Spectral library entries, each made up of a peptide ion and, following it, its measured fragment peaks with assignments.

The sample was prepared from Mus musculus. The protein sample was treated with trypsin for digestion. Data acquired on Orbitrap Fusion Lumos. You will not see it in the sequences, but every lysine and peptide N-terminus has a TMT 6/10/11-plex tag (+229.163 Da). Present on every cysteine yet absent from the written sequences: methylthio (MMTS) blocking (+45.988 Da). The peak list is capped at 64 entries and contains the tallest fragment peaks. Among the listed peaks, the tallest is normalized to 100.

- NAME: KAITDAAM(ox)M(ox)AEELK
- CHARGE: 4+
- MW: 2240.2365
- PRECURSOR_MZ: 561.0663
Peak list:
102.0548; 7 = imm E / 110.0712; 22 / 120.0805; 11 / 136.0755; 8 / 169.0858; 8 /
175.1186; 10 / 178.3239; 43 / 197.1276; 5 / 199.0714; 7 / 230.1699; 80 = tag ion /
247.1965; 6 / 248.1805; 15 / 263.0694; 16 / 330.2708; 6 / 343.2541; 8 /
346.1074; 5 / 364.1170; 8 / 375.2722; 5 / 376.2754; 84 = y1+ / 377.2379; 5 /
386.2771; 5 = b3++ / 412.0696; 8 / 414.2913; 13 / 415.1268; 7 / 426.2494; 6 /
446.9419; 6 / 457.9500; 5 / 473.3260; 5 / 489.3595; 28 = y2+ / 494.3149; 30 = b5++ /
499.2881; 7 / 505.3172; 7 / 524.3063; 8 / 524.8042; 21 / 528.3354; 41 /
529.8339; 46 = b6++ / 534.2540; 11 / 534.3403; 7 / 542.3496; 21 / 544.0197; 6 /
551.3531; 7 / 565.3524; 100 = b7++ / 586.4122; 16 / 602.8163; 6 / 606.8702; 20 /
618.4026; 28 = y3+ / 638.8702; 53 = b8++ / 643.3994; 7 / 671.3925; 28 / 684.4722; 5 /
708.9795; 8 / 712.3888; 5 = b9++ / 713.4371; 5 / 718.4834; 10 / 727.9398; 6 /
729.4333; 9 = y4-H2O+ / 747.4449; 20 = y4+ / 753.8969; 6 / 758.4249; 13 / 761.9654; 7 /
818.4841; 6 = y5+ / 841.4605; 11 / 859.4756; 9 / 966.5395; 5
END
Conf.: 99%

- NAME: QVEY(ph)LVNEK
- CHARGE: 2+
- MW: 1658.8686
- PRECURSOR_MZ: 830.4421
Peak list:
102.0547; 7 = imm E / 173.1491; 9 / 176.1593; 6 / 227.0658; 8 / 230.1697; 84 = tag ion /
241.0816; 7 / 247.1963; 4 / 248.1805; 5 / 258.1077; 6 / 259.0921; 5 /
313.2431; 5 / 330.2335; 14 = a1+ / 331.2175; 5 / 356.1083; 7 / 358.2283; 43 = b1+ /
359.2122; 14 / 376.2751; 40 = y1+ / 429.3015; 8 = a2+ / 457.2963; 18 = b2+ / 472.2960; 6 /
473.2989; 8 / 505.3175; 12 = y2+ / 568.1873; 4 / 574.3460; 10 / 575.3491; 15 /
586.3389; 24 = b3+ / 618.3918; 5 / 619.3607; 22 = y3+ / 628.3764; 8 / 632.4000; 8 /
644.3806; 8 / 645.3839; 28 / 646.3863; 50 / 718.4286; 13 = y4+ / 731.4746; 11 /
758.4682; 13 / 759.4702; 83 / 772.4495; 6 / 781.4550; 94 = precursor-H3PO4++ / 790.4576; 100 /
807.4366; 5 / 821.4346; 15 = precursor-H2O++ / 862.4867; 7 / 942.4512; 14 = b5+ / 961.5542; 5 /
1041.5194; 13 = b6+ / 1074.5410; 7 = y6+ / 1123.6151; 4 / 1155.5623; 7 = b7+ / 1185.5696; 7 = y7-H2O+ /
1203.5815; 6 = y7+ / 1222.6840; 6 / 1284.6072; 10 = b8+ / 1302.6475; 14 = y8+ / 1403.7753; 7 /
1404.7712; 8 / 1406.7852; 6 / 1421.7777; 4 / 1422.7808; 4 / 1484.7242; 5 /
1487.7366; 5 / 1501.7440; 8 / 1502.7485; 9 / 1504.7559; 10
END
Conf.: 99%

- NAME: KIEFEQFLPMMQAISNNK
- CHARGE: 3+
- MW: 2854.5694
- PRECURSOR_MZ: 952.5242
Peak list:
120.0806; 8 = imm F / 178.3231; 15 / 181.0969; 3 / 213.0869; 4 / 230.1699; 33 = tag ion /
245.0952; 8 / 296.1242; 4 / 313.1504; 3 / 360.1222; 9 / 376.2755; 15 = y1+ /
377.1486; 5 / 401.2833; 4 / 415.2808; 14 = b3++ / 424.1825; 4 / 474.8174; 5 /
488.1808; 7 / 488.8147; 7 = b4++ / 490.3183; 14 = y2+ / 495.2194; 8 / 539.3387; 12 /
553.3361; 38 = b5++ / 559.2178; 6 / 559.4328; 4 = a1+ / 561.8494; 15 / 587.4278; 15 = b1+ /
603.3679; 30 / 604.3625; 16 = y3+ / 616.8647; 6 / 617.3656; 100 = b6++ / 649.8480; 3 /
668.3906; 4 / 672.5162; 3 = a2+ / 674.3674; 4 = y4-NH3+ / 676.9022; 24 / 681.8477; 5 /
682.3454; 6 / 690.3993; 4 / 690.9001; 49 = b7++ / 691.3966; 86 = y4+ / 700.5121; 6 = b2+ /
733.4440; 3 / 747.4423; 18 = b8++ / 801.5589; 3 = a3+ / 804.4772; 24 = y5+ / 829.5540; 13 = b3+ /
875.5135; 17 = y6+ / 948.6262; 4 = a4+ / 976.6223; 7 = b4+ / 986.5461; 5 = y7-NH3+ / 1003.5709; 8 = y7+ /
1077.6710; 5 = a5+ / 1105.6642; 20 = b5+ / 1118.5974; 6 / 1122.6930; 4 / 1201.6348; 4 /
1205.7289; 8 = a6+ / 1233.7229; 28 = b6+ / 1281.6663; 5 / 1298.6881; 28 / 1352.7964; 13 = a7+ /
1362.6858; 10 / 1380.7904; 20 = b7+ / 1465.8784; 5 = a8+ / 1493.8760; 17 = b8+
END
Conf.: 90%

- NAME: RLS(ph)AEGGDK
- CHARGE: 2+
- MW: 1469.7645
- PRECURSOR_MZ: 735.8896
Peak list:
178.3229; 1 / 230.1697; 5 = tag ion / 344.2491; 1 / 376.2751; 6 = y1+ / 386.2708; 3 = b1+ /
568.3761; 3 = b3-H3PO4+ / 605.3449; 2 = y4+ / 665.8898; 1 / 672.9032; 2 / 677.8953; 5 /
678.3875; 10 / 686.8998; 100 = precursor-H3PO4++ / 695.9055; 15 / 726.8834; 1 = precursor-H2O++ / 768.4553; 1 = b5-H3PO4+ /
805.4243; 2 = y6+ / 874.4450; 1 = y7-H3PO4+ / 987.5289; 2 = y8-H3PO4+ / 997.5242; 5 = b8-H3PO4+ / 1015.5347; 5 /
1197.6431; 1 / 1214.6660; 2 / 1215.6652; 4 / 1217.6760; 2 / 1218.6737; 2 /
1243.6624; 1 / 1244.6641; 2
END
Conf.: 99%